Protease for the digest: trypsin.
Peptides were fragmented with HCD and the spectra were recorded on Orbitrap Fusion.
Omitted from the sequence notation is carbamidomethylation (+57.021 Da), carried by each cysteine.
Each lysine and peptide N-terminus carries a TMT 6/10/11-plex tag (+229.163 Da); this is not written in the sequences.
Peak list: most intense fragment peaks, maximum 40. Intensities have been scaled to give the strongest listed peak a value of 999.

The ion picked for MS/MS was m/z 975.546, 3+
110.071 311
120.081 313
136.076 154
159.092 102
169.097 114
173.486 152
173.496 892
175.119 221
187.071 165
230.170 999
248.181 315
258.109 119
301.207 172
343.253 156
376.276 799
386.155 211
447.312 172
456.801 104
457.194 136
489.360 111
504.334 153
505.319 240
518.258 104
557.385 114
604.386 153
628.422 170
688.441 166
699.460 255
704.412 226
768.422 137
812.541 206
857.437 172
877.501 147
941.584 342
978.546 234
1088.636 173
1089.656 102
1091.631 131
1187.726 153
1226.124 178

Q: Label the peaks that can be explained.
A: [(376.276, "y1"), (447.312, "y2"), (504.334, "y3"), (704.412, "y5"), (343.253, "b1"), (557.385, "b3"), (628.422, "b4"), (699.460, "b5"), (812.541, "b6"), (941.584, "b7"), (1187.726, "b9"), (169.097, "int. PA"), (187.071, "int. EG"), (258.109, "int. AEG"), (110.071, "immonium H"), (120.081, "immonium F"), (159.092, "immonium W"), (230.170, "intact tag")]

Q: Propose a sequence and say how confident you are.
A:
#1 ILTAALEFVPAHGWTAEAIAEGAK (almost certain, 99%)

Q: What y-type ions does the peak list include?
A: y1, y2, y3 and y5.

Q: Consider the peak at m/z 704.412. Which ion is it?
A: The identity of the m/z 704.412 peak is y5: the last 5 residues (AEGAK), charge 1+.

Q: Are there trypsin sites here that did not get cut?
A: No, none.

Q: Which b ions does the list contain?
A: b1, b3, b4, b5, b6, b7 and b9.